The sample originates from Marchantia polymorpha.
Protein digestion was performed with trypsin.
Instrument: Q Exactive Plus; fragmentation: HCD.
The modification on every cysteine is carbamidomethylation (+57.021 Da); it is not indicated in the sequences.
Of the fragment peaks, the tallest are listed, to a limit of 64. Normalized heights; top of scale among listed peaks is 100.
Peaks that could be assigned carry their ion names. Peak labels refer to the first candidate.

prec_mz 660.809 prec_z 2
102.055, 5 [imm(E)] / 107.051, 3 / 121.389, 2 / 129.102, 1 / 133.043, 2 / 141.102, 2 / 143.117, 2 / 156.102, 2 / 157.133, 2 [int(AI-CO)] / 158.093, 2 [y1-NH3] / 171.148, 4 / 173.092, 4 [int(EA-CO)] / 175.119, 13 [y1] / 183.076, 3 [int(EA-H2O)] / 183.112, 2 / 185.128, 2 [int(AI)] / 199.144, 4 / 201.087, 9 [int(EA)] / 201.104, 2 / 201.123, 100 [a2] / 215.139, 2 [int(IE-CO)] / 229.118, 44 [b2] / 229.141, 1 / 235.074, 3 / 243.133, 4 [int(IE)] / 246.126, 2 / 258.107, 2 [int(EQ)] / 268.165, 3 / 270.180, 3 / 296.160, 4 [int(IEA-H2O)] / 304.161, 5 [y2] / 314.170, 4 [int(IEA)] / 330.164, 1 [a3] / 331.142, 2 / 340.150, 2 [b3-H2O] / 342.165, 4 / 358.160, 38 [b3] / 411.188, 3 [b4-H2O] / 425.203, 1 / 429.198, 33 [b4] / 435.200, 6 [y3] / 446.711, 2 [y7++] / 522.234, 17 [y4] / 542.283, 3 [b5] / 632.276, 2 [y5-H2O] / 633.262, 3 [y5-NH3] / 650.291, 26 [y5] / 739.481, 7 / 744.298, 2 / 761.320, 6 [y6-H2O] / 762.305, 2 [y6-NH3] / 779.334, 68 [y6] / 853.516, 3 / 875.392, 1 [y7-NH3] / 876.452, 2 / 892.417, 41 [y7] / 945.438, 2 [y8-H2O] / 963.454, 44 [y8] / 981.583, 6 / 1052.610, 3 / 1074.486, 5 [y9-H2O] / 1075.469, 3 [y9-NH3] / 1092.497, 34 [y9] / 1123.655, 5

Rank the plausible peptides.
DIEAIEQSMER
Probability correct: 99%
Next best: none close
Probably co-isolated: VVAAGANPIQIIR, charge 2, m/z 661.40; its peaks: 199.144: b2; 270.180: b3; 739.481: y6; 981.583: y9; 1123.655: y11